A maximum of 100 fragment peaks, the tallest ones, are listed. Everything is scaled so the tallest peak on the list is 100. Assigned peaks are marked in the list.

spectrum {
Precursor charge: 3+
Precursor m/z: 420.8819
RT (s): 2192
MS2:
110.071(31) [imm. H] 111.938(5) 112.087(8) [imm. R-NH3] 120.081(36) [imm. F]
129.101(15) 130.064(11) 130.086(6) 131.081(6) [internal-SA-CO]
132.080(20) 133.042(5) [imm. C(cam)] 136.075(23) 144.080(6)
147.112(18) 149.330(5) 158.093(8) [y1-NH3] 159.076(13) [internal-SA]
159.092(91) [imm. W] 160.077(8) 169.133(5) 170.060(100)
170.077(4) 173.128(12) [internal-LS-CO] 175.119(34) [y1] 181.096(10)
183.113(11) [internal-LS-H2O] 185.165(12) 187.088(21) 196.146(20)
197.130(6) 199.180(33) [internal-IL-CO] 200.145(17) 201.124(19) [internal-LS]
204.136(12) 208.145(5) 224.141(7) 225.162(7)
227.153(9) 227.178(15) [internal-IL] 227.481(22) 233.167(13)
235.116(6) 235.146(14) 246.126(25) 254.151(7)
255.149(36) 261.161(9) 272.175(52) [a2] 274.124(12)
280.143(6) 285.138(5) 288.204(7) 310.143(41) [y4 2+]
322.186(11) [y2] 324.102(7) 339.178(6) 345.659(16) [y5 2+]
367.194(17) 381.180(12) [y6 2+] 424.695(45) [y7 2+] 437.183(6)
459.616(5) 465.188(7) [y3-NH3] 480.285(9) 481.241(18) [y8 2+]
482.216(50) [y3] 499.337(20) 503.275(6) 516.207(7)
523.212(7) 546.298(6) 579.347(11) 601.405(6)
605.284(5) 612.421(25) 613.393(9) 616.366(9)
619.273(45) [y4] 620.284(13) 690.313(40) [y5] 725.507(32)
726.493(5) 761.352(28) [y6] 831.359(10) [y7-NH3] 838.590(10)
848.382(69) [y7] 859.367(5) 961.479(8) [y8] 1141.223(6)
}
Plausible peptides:
  WILSAAHC[Carbamidomethyl]FR	confident
Modified residues: carbamidomethylation on C8
Formula: C58H85N17O13S
Theoretical neutral mass: 1259.6233 Da
Intensity explained: 51%
Cleavages seen: 8 of 9
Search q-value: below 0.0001
Protein: Transmembrane serine protease 11D (TMPRSS11D, F1N205)
Taxon: Bos taurus
Residues the ladder does not order: W1-I2

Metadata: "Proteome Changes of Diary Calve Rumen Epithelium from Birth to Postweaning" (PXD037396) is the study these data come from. Source species: Bos taurus. The sample: strain: Holstein; material: rumen epithelium. Proteolysis: trypsin. Instrument used: Q Exactive HF. Fragmentation used: HCD.